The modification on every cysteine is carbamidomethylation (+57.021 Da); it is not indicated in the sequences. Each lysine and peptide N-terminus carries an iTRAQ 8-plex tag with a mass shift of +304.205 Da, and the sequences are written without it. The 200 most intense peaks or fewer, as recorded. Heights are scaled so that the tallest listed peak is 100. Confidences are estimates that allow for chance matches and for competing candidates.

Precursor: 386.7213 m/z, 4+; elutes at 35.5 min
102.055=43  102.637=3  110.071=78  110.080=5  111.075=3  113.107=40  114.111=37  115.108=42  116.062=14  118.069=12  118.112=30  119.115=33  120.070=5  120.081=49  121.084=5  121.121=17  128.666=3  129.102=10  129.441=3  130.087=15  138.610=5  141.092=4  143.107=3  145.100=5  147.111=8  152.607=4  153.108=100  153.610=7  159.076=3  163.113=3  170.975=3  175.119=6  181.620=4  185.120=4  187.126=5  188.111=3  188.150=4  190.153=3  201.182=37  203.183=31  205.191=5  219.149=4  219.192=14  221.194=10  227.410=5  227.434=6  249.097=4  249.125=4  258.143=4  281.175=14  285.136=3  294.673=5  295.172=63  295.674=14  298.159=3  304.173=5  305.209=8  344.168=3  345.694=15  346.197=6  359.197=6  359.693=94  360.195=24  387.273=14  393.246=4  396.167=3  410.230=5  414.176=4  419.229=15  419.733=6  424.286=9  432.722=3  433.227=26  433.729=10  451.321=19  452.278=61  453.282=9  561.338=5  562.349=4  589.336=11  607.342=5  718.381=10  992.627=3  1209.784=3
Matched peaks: y1 +K at 451.321; b1 +F at 452.278; b2 +H at 589.336; b2^2+ at 295.172; b3 +E at 718.381; b3^2+ at 359.693; b4^2+ +F at 433.227; y2-18 at 562.349; a1 at 424.286; a2 at 561.338; int HEF-18 at 396.167; int HEF at 414.176; Imm-E at 102.055; Imm-H at 110.071; intact tag at 305.209; reporter at 113.107; reporter at 114.111; reporter at 115.108; reporter at 118.112; reporter at 119.115; reporter at 121.121; Imm-H isotope at 111.075; b2^2+ isotope at 295.674; b3^2+ isotope at 360.195; b4^2+ isotope at 433.729; b1 isotope at 453.282
Potential peptides:
1. FHEFVEK (prob. 90%)
Modifications: only the fixed ones | Formula: C59[13C]14H110N16[15N]2O18 | Theoretical neutral mass: 1542.8656 Da | Cleavages seen: 5 of 6 | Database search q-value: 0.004 | Protein match: Hypoxia-inducible factor 1-alpha inhibitor (HIF1AN, A0A452ENX7)

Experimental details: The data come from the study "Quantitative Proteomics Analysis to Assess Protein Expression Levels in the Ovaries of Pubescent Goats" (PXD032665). Sample origin: Capra hircus. Sample conditions: strain: Anhui white goat; material: ovary; itraq mix: prepubertal and pubertal ovaries. The digestion used trypsin. Spectra were acquired on Q Exactive HF.